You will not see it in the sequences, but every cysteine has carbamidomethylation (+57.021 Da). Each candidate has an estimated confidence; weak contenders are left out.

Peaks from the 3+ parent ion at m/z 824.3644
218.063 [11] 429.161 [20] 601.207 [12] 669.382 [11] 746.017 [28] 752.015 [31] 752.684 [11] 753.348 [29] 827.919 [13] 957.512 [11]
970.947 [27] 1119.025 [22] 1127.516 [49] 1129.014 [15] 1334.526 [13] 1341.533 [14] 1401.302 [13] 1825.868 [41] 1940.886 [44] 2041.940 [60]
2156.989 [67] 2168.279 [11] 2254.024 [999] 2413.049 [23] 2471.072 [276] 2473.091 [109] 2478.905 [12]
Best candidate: GCPDTDGDGIAD[-18.0106]KDDKCPTVAGPK 0.10; or GCPDTDGDGIADKD[-18.0106]DKCPTVAGPK 0.10; or GCPDTDGD[-18.0106]GIADKDDKCPTVAGPK 0.10; or GCPDTDGDGIADKDD[-18.0106]KCPTVAGPK 0.10
These differ only in where the modification sits.
Precursor neutral mass: 2470.071 Da
Fragment matches under the best match: y22 at 2254.024 | p at 2471.072 | y21 at 2156.989 | y20 at 2041.940 | y22^2+ at 1127.516 | y19 at 1940.886 | y18 at 1825.868 | y22^3+ at 752.015 | y19^2+ at 970.947 | int(PDTD) at 429.161 | int(PDTDGD) at 601.207 | y7 at 669.382 | b2 at 218.063 | y9 at 957.512

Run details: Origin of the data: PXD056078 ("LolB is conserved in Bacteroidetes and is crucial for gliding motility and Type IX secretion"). In terms of species, the sample is from Flavobacterium johnsoniae. Digestion protease: trypsin. The instrument was timsTOF Pro.